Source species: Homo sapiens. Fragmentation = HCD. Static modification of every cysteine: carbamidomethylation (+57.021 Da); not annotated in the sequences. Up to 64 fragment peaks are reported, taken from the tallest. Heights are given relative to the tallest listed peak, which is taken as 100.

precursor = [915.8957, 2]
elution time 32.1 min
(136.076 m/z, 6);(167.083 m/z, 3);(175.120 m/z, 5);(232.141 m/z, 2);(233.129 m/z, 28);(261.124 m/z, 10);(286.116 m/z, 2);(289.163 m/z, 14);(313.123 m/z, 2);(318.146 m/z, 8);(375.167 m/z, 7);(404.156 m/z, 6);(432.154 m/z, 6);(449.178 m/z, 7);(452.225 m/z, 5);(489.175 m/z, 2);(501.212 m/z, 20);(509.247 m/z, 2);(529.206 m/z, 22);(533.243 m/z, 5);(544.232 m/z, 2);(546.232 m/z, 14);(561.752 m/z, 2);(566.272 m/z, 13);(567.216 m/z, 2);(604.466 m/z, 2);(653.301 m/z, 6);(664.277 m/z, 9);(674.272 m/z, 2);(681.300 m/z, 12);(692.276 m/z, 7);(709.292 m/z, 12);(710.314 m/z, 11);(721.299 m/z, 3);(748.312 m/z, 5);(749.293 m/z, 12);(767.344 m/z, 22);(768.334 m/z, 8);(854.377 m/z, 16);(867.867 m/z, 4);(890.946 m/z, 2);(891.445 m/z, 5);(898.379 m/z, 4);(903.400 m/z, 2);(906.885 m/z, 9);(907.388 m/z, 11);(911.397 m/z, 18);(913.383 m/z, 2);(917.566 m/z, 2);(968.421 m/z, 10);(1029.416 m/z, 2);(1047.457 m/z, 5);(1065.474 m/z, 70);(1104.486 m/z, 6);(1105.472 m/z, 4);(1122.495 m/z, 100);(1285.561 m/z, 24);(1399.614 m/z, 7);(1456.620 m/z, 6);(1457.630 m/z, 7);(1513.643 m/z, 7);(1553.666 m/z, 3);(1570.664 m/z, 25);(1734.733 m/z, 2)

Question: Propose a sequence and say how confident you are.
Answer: PYGGGNYGPGGSGGSGGYGGR
Assignment confidence: 0.99

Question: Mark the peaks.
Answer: 175.120: y1, 232.141: y2, 289.163: y3, 452.225: y4, 509.247: y5, 566.272: y6, 653.301: y7, 767.344: y9, 854.377: y10, 911.397: y11, 968.421: y12, 1065.474: y13, 533.243: y13²⁺, 1122.495: y14, 561.752: y14²⁺, 1285.561: y15, 1399.614: y16, 1456.620: y17, 1513.643: y18, 1570.664: y19, 261.124: b2, 318.146: b3, 375.167: b4, 546.232: b6, 709.292: b7, 1047.457: y13-H2O, 1104.486: y14-H2O, 1105.472: y14-NH3, 529.206: b6-NH3, 692.276: b7-NH3, 748.312: b8-H2O, 749.293: b8-NH3, 233.129: a2, 681.300: a7, 906.885: parent-H2O²⁺, 907.388: parent-NH3²⁺, 286.116: int(GGGN), 136.076: Y immonium, 1457.630: y17+i

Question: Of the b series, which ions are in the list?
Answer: b2, b3, b4, b6 and b7.

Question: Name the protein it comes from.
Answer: Heterogeneous nuclear ribonucleoproteins A2/B1 (HNRNPA2B1, P22626), residues 330 to 350.

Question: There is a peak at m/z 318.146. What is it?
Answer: At m/z 318.146 the ion is b3, which denotes the first 3 residues (PYG), charge 1+.

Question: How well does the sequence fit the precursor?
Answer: With a calculated m/z of 915.8931, the error comes to +2.8 ppm.